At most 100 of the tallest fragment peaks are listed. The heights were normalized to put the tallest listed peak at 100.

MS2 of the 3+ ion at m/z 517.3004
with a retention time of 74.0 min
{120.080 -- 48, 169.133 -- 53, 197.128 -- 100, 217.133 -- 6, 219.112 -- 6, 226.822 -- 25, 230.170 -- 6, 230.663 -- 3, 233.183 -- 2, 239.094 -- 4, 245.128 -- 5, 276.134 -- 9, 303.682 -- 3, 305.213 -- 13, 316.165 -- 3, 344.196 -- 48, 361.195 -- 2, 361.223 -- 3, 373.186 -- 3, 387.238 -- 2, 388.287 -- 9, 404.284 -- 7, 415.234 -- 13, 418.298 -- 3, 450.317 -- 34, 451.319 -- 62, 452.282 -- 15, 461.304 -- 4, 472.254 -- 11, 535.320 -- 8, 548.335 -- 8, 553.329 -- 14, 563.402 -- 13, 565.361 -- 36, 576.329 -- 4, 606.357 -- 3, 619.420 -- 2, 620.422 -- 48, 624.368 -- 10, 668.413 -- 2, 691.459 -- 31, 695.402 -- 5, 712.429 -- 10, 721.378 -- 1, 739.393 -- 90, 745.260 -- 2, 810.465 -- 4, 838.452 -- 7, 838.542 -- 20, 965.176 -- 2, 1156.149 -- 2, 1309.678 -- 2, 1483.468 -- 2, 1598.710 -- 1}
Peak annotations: F immonium (120.080) | tag ion (305.213) | y1 (451.319) | b1 (452.282) | b2-H2O (535.320) | y2-NH3 (548.335) | b2 (553.329) | y2 (565.361) | b3-H2O (606.357) | b3 (624.368) | y3-NH3 (695.402) | y3 (712.429) | b4-H2O (721.378) | b4 (739.393)
First choice: [TMTpro]-FTADVFNK[TMTpro] [0.99]
Molecular formula: C60[13C]14H114N12[15N]4O19
Calculated monoisotopic mass: 1548.8797 Da
Precursor error: -0.2 ppm
Intensity explained: 39%
From protein: Magnesium and cobalt transport protein (corA, Q6MP36)
Residues: 177-184
Organism: Bdellovibrio bacteriovorus
Precursor neutral mass: 1548.879 Da
Order taken from the database: none

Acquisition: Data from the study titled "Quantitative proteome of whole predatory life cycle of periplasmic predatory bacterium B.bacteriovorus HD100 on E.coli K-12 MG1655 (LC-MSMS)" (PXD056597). organism=Bdellovibrio bacteriovorus HD100. Sample conditions: strain: HD100 and K-12 MG1655; material: cell pellet; genotype: wild type; medium: Ca/HEPES buffer. The protease here was trypsin. What were the spectra measured on? Orbitrap Fusion Lumos.